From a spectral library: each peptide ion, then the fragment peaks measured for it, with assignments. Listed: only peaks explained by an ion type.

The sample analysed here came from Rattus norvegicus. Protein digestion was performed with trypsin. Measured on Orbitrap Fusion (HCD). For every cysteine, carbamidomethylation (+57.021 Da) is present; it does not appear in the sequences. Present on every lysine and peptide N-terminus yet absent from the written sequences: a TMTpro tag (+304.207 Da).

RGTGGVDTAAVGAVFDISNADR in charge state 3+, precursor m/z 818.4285
<pre>
120.081, 13 imm. F
157.097, 7 internal-GV
158.092, 11 y1-NH3
175.119, 74 y1
228.134, 16 internal-AVG
273.119, 7 y2-NH3
305.214, 10 cleaved tag
474.265, 96 b7 2+
515.783, 12 b8-H2O 2+
524.789, 41 b8 2+
551.302, 12 b9-H2O 2+
560.307, 72 b9 2+
562.258, 25 y5
595.826, 69 b10 2+
645.360, 15 b11 2+
673.871, 30 b12 2+
675.342, 100 y6
709.389, 11 b13 2+
716.401, 13 b5-NH3
790.365, 23 y7
937.437, 45 y8
947.523, 31 b7
1036.505, 18 y9
1107.542, 12 y10
1119.609, 10 b9
1162.649, 16 a10
1164.564, 57 y11
1190.646, 18 b10
1263.632, 15 y12
1334.668, 9 y13
1506.752, 9 y15
</pre>
Estimated confidence: almost certain, 99%